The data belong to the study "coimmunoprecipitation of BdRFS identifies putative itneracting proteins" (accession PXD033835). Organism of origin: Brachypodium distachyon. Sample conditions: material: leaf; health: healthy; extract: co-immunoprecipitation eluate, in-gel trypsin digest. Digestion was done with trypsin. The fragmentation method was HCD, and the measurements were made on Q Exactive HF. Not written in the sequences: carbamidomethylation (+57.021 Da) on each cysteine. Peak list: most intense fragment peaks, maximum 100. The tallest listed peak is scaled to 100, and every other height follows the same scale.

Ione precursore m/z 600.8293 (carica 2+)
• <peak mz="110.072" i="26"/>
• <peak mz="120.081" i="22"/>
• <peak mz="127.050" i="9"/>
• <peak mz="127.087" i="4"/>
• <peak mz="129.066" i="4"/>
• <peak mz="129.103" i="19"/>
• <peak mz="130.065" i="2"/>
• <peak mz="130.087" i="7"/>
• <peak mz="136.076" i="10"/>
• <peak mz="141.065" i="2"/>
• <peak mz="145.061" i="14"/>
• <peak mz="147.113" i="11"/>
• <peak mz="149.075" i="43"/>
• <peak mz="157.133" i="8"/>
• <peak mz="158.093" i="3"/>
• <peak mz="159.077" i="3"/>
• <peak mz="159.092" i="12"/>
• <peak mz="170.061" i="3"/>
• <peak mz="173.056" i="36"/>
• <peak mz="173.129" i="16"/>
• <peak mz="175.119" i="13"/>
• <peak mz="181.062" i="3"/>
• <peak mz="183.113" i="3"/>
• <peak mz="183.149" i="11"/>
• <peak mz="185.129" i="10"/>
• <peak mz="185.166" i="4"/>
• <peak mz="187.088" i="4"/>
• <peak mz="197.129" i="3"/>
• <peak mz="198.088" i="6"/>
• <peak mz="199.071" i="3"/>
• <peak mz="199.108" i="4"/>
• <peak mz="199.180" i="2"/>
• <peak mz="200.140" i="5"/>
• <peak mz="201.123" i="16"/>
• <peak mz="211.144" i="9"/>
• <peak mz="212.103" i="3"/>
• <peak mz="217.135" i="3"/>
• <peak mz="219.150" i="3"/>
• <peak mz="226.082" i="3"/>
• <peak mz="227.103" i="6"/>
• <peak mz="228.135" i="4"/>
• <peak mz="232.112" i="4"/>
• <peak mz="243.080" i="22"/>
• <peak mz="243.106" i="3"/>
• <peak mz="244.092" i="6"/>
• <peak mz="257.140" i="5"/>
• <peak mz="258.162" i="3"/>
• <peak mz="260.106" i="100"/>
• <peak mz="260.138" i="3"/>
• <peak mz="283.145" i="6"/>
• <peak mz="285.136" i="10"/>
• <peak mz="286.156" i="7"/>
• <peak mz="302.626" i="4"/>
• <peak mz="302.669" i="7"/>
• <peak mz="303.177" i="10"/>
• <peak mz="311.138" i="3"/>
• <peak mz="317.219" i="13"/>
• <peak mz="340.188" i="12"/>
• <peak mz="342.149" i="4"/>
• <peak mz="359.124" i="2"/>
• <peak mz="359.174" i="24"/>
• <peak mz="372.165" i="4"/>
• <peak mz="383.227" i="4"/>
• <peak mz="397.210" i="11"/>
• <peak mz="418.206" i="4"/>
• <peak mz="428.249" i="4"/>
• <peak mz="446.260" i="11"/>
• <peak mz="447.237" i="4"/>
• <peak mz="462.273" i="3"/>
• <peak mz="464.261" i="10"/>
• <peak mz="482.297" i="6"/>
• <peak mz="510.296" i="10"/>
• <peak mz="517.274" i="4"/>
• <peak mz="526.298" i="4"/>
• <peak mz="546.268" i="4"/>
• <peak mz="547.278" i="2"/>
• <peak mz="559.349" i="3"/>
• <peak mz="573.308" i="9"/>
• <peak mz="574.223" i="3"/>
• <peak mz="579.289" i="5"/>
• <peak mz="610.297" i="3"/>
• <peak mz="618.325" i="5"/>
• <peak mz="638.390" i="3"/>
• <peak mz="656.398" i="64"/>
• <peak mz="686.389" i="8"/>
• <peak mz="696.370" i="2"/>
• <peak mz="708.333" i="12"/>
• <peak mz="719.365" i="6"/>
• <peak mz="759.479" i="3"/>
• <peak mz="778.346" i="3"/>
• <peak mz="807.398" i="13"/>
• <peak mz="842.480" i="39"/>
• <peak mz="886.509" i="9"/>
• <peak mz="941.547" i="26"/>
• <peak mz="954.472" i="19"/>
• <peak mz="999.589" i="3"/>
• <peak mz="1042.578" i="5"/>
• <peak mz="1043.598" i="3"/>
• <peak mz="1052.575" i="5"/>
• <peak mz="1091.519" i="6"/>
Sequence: MQVWPIEGIK (confident, 99%)
Mods: none | Intensity explained: 43% | Bond coverage: 7 of 9 | Specificity: one end was not made by the enzyme
Peak annotations: 147.113 (y1) | 317.219 (y3) | 446.260 (y4) | 559.349 (y5) | 656.398 (y6) | 842.480 (y7) | 941.547 (y8) | 260.106 (b2) | 359.174 (b3) | 129.103 (y1-H2O) | 130.087 (y1-NH3) | 428.249 (y4-H2O) | 638.390 (y6-H2O) | 462.273 (y8-H2O++) | 1052.575 (y9-NH3) | 526.298 (y9-H2O++) | 243.080 (b2-NH3) | 342.149 (b3-NH3) | 232.112 (a2) | 340.188 (internal-PIE) | 397.210 (internal-PIEG) | 510.296 (internal-PIEGI) | 159.092 (W immonium)